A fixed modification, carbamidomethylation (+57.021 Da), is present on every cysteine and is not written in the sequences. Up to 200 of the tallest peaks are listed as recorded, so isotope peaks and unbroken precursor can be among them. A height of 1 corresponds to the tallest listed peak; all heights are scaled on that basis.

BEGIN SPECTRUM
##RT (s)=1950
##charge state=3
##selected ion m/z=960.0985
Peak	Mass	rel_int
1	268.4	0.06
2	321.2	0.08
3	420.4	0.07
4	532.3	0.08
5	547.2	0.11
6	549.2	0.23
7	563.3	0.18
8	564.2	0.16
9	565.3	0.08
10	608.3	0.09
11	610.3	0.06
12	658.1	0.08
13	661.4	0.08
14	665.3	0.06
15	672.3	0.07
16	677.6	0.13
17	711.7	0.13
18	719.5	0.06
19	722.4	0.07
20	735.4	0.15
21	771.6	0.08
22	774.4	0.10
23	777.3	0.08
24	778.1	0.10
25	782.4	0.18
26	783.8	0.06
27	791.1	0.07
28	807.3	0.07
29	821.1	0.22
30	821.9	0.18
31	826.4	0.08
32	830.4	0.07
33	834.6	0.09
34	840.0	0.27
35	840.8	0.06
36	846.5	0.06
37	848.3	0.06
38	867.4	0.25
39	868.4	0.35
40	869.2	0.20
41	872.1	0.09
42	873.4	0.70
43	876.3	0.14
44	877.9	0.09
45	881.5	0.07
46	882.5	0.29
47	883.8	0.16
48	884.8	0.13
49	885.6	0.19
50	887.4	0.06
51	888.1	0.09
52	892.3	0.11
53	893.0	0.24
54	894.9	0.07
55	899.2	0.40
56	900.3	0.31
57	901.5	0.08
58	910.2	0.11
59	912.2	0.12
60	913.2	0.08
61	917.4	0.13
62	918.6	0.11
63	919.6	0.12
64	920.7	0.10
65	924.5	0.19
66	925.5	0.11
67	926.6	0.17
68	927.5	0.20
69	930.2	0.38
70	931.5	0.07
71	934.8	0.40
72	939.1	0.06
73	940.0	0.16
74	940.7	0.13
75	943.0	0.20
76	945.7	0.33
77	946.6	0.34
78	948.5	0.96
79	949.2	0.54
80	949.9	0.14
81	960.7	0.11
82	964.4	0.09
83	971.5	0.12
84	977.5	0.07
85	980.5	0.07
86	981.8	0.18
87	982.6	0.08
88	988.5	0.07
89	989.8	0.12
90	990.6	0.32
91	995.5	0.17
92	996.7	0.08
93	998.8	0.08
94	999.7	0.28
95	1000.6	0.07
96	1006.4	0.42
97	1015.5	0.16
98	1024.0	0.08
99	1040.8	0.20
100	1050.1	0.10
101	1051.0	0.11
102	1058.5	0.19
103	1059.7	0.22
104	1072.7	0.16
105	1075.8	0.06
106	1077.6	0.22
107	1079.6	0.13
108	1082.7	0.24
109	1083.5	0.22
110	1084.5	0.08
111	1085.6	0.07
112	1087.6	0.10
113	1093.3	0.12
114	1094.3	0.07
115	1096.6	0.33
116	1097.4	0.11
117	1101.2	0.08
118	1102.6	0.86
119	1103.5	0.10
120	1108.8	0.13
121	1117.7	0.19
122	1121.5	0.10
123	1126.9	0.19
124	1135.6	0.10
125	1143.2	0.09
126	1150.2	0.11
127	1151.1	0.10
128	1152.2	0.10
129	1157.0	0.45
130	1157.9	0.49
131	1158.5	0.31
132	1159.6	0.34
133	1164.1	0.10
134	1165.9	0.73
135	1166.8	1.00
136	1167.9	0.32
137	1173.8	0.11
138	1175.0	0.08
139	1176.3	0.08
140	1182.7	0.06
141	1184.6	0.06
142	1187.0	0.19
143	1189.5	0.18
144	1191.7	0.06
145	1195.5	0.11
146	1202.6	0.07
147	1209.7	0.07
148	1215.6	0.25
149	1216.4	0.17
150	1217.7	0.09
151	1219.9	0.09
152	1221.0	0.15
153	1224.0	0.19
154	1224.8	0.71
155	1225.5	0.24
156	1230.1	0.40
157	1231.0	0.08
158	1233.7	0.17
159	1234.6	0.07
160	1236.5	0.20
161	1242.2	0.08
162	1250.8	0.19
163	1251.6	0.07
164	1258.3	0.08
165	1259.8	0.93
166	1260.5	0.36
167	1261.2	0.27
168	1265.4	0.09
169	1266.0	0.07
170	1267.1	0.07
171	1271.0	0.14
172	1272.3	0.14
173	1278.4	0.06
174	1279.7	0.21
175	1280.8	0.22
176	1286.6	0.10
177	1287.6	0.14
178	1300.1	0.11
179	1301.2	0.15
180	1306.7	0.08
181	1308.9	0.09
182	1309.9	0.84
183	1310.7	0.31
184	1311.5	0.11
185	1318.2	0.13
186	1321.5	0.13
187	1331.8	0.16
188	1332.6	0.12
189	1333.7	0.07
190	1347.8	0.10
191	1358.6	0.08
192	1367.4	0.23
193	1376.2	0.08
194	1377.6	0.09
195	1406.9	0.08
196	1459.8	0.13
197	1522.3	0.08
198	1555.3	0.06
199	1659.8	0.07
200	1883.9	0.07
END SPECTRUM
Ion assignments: 420.4 (y3), 547.2 (b5), 563.3 (y4), 735.4 (y6), 873.4 (y23+++), 882.5 (y7), 971.5 (b9), 977.5 (y8-H2O), 995.5 (y8), 1058.5 (y18++), 1072.7 (b19++), 1096.6 (y9), 1097.4 (y9 iso1), 1101.2 (b20++), 1158.5 (b21++), 1166.8 (y20++), 1224.0 (y21++), 1230.1 (b22++), 1233.7 (y10), 1234.6 (y10 iso1), 1259.8 (y22++), 1286.6 (b23++), 1883.9 (b17)
Plausible peptides:
1. TCVADESHAGCEKSLHTLFGDE[+14.0157]LCK (low, 40%)
2. TCVADESHAGCE[+14.0157]KSLHTLFGDELCK (very low, 20%)
3. TCVADESHAGCEKSLHTLFGD[+14.0157]ELCK (very low, 15%)
4. TCVADESHAGCEK[+14.0157]SLHTLFGDELCK (very low, 5%)
5. another sequence or form (very low, 20%)
Too few site-determining ions to place the modification firmly.
Taxon: Bos taurus

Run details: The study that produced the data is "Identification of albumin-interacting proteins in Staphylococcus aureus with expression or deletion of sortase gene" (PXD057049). The material is from Staphylococcus aureus. Cleavage enzyme: trypsin. Acquired on LTQ Orbitrap Elite with CID. Fragment masses are of low resolution, good to about 0.5 m/z.